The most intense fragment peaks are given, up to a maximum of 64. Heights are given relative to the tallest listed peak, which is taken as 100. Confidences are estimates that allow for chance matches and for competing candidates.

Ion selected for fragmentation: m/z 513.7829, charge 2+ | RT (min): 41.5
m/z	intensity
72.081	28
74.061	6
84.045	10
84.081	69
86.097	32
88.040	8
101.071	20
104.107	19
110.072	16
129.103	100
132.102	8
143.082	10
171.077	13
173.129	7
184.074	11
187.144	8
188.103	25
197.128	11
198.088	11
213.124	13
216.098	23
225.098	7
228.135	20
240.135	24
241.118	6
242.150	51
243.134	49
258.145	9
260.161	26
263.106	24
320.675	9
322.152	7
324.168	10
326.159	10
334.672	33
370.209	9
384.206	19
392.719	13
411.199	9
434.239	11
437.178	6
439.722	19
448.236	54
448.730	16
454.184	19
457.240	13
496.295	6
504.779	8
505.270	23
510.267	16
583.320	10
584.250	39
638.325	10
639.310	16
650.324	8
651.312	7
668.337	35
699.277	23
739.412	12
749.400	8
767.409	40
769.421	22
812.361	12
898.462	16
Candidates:
  KESVSHVQL [99%]
Chemical formula: C44H75N13O15
Calculated mass: 1025.5506 Da
Precursor error: +0.7 ppm
Matched intensity: 58%
Protein: WD repeat-containing protein 27 (WDR27, A2RRH5)
Species: Homo sapiens
Residues whose order the peaks leave open: S3-V4, S5-H6
Peak assignments: 72.081 [immonium V], 84.045 [immonium E-H2O], 84.081 [immonium K-NH3], 86.097 [immonium L/I], 101.071 [immonium Q], 110.072 [immonium H], 132.102 [y1], 225.098 [internal SH], 228.135 [internal VQ], 240.135 [b2-H2O], 241.118 [b2-NH3], 242.150 [y2-H2O], 243.134 [y2-NH3], 258.145 [b2], 260.161 [y2], 324.168 [internal VSH], 326.159 [b6-NH3(2+)], 334.672 [b6(2+)], 384.206 [b7(2+)], 411.199 [internal SVSH], 439.722 [b8-NH3(2+)], 448.236 [b8(2+)], 504.779 [p-H2O(2+)], 505.270 [p-NH3(2+)], 583.320 [y5], 650.324 [b6-H2O], 651.312 [b6-NH3], 668.337 [b6], 739.412 [a7], 749.400 [b7-H2O], 767.409 [b7], 769.421 [y7], 898.462 [y8]

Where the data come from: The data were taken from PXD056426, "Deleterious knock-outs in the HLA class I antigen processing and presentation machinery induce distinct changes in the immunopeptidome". This sample is of Homo sapiens origin. Recorded for this sample: strain: HAP1; material: cultured cells; extract: HLA class I immunopeptides (W6/32 immunoprecipitation). These are peptides measured without any protease digest. The instrument was Q Exactive HF, and the fragmentation method was HCD.